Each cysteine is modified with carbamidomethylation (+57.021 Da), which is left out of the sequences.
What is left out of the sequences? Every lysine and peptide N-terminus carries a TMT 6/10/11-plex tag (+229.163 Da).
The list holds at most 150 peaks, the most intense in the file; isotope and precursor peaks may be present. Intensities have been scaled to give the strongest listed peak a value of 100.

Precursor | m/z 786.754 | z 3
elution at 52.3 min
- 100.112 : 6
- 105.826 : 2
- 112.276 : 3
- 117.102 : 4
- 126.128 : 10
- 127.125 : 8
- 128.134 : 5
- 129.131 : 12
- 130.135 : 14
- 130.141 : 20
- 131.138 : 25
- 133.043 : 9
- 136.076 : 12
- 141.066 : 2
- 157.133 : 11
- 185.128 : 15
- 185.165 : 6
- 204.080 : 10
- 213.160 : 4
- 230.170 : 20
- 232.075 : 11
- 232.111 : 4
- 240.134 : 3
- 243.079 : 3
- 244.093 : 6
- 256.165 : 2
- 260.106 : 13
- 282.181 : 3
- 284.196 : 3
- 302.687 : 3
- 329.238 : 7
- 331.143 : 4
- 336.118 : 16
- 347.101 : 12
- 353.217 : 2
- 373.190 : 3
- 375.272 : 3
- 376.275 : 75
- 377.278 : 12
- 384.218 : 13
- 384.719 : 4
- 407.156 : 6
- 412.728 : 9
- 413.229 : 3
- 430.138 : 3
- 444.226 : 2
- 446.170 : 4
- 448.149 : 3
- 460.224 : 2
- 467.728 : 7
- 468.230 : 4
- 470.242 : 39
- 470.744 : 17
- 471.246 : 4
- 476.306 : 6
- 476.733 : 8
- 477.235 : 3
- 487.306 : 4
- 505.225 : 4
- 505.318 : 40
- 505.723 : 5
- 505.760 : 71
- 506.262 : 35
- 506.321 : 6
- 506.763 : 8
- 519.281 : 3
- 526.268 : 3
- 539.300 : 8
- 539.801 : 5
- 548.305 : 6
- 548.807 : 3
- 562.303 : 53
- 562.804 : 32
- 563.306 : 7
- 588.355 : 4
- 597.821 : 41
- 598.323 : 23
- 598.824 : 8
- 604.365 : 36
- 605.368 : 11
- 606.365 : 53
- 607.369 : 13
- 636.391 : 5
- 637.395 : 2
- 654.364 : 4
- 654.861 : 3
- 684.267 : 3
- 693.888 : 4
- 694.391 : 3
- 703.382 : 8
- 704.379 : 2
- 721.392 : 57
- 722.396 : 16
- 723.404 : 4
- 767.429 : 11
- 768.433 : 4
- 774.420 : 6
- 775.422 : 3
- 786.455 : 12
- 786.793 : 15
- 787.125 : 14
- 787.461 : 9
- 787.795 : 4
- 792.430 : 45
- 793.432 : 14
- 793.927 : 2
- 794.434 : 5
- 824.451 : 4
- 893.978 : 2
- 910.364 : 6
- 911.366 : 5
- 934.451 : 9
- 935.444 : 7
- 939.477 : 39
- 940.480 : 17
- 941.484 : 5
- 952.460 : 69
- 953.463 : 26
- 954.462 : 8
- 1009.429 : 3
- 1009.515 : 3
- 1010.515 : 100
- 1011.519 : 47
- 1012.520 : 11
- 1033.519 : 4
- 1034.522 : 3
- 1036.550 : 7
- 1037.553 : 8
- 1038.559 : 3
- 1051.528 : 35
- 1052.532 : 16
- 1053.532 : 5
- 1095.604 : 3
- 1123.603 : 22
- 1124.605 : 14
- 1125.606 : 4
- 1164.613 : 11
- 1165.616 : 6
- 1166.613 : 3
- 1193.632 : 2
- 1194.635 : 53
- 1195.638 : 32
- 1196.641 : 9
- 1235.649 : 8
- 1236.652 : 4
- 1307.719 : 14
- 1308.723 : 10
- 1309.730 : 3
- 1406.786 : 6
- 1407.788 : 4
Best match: VFQYGDAIAIVCADTEK (99%)
PTMs: only the fixed ones; Formula: C100[13C]8H170N22[15N]2O32S; Explained intensity: 70%; Bonds covered: 16 of 16; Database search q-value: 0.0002; Observed mass: 2357.240 Da
Labelled peaks: b7 (1010.515), y1 (376.275), y6 (952.460), y4 (721.392), y3 (606.365), b9 (1194.635), b7 iso1 (1011.519), y5 (792.430), y2 (505.318), b6 (939.477), b3 (604.365), y7 (1051.528), b9 iso1 (1195.638), y6 iso1 (953.463), reporter (131.138), b8 (1123.603), reporter (130.141), whole tag (230.170), b6 iso1 (940.480), y7 iso1 (1052.532), y4 iso1 (722.396), int(YGD) (336.118), int(AI) (185.128), b8 iso1 (1124.605), reporter (130.135), b10 (1307.719), y5 iso1 (793.432), y3 iso1 (607.369), int(VC) (260.106), int(CAD) (347.101), Imm-Y (136.076), reporter (129.131), y1 iso1 (377.278), y8 (1164.613), int(AI-CO) (157.133), b3 iso1 (605.368), int(CA) (232.075), b4 (767.429), b7 iso2 (1012.520), b10 iso1 (1308.723), reporter (126.128), int(CA-CO) (204.080), Imm-C(cam) (133.043), y6-H2O (934.451), b9 iso2 (1196.641), y6(2+) (476.733), y6 iso2 (954.462), y9 (1235.649), y4-H2O (703.382), reporter (127.125), b1 (329.238), y6-H2O(2+) (467.728), int(YGDA) (407.156), b2 (476.306), y5-H2O (774.420), int(GDA) (244.093), b11 (1406.786), y8 iso1 (1165.616), int(IV-CO) (185.165), y7 iso2 (1053.532), reporter (128.134), b6 iso2 (941.484), y5 iso2 (794.434), int(IV) (213.160), y2-H2O (487.306), y4 iso2 (723.404), y9 iso1 (1236.652), b4 iso1 (768.433), int(VCAD) (446.170), y7-H2O (1033.519), y3-H2O (588.355), int(VCA) (331.143), b5 (824.451), b8 iso2 (1125.606), b11 iso1 (1407.788), int(VC-CO) (232.111), y6-H2O(2+) iso1 (468.230), y7(2+) (526.268), b10 iso2 (1309.730), int(IVC) (373.190), y6(2+) iso1 (477.235), a8 (1095.604), y5-H2O iso1 (775.422), int(AIV) (284.196), y8 iso2 (1166.613), int(CADT) (448.149), y7-H2O iso1 (1034.522), int(AIA) (256.165), int(AIVC) (444.226)

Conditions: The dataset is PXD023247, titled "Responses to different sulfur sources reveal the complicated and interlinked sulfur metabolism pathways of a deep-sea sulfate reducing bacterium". Species sampled: Oceanidesulfovibrio marinus. The sample: run type: fraction series; strain: CS1; material: cells. For digestion, trypsin was used. The spectra come from Q Exactive Plus, and fragmentation was by HCD.